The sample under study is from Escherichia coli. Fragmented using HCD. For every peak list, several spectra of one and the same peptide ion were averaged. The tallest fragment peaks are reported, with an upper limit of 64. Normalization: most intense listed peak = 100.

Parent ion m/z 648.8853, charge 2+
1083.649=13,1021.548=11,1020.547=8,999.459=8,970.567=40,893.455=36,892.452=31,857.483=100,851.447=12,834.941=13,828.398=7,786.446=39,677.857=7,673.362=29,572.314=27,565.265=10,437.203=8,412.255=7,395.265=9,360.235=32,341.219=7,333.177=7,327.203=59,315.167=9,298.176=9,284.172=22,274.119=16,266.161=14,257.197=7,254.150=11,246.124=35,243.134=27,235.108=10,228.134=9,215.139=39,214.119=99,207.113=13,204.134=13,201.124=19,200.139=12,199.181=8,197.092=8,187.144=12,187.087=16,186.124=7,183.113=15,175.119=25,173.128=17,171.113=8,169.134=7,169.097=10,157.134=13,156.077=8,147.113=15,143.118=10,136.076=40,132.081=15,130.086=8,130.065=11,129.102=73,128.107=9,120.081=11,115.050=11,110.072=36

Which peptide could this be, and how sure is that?
VNLIALTPDGKR - very strong

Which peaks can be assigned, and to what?
175.12	y1
186.12	a2
197.09	b2-NH3
214.12	b2
327.20	b3
341.22	NLI internal
360.24	y3
412.26	NLIA internal
572.31	y5
673.36	y6
786.45	y7
857.48	y8
970.57	y9
1083.65	y10

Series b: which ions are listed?
b2 and b3.

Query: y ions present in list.
y1, y3, y5, y6, y7, y8, y9 and y10.

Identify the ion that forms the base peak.
Ion: y8. m/z: 857.483. Corresponds to the last 8 residues (ALTPDGKR), charge 1+.

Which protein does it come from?
Protein YdeP (ydeP, P77561), residues 692 to 703.